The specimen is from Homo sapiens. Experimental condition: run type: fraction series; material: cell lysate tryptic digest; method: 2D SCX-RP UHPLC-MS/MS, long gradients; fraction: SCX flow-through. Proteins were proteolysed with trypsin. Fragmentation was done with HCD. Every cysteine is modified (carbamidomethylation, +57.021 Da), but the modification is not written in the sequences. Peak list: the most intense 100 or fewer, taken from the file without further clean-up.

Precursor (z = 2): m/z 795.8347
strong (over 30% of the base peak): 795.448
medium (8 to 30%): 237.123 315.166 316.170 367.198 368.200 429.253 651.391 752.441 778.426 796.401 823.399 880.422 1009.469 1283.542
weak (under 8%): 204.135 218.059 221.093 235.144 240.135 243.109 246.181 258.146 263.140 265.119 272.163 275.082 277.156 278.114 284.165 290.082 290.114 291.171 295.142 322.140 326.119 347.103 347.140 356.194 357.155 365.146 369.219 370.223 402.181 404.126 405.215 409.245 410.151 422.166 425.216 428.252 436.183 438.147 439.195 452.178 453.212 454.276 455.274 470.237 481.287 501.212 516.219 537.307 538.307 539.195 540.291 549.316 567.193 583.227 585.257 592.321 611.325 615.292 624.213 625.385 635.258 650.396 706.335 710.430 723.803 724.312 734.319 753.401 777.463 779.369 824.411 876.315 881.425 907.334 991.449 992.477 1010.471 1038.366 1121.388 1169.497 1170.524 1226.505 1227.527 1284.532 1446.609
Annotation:
y2 +VK 246.181
y3 +Y 409.245
y4 +M 540.291
y5 +A 611.325
y7 +PD 823.399
y8 +G 880.422
y9 +E 1009.469
y10 +C 1169.497
y10²⁺ 585.257
y11 +G 1226.505
y12 +G 1283.542
y13 +Y 1446.609
y13²⁺ 723.803
b3 +(carb)-TYG 365.146
b4 +G 422.166
y9-H2O 991.449
b2-H2O 290.114
b3-H2O 347.140
internal GGC 275.082
internal YGG 278.114
internal GCE 347.103
internal GGCE 404.126
internal YGGC 438.147
y8 M+1 881.425
y9 M+1 1010.471
Peptide call: (carb)-TYGGCEGPDAMYVK
Estimated probability: 99%
Error: +3.7 ppm
Measured neutral mass: 1589.655 Da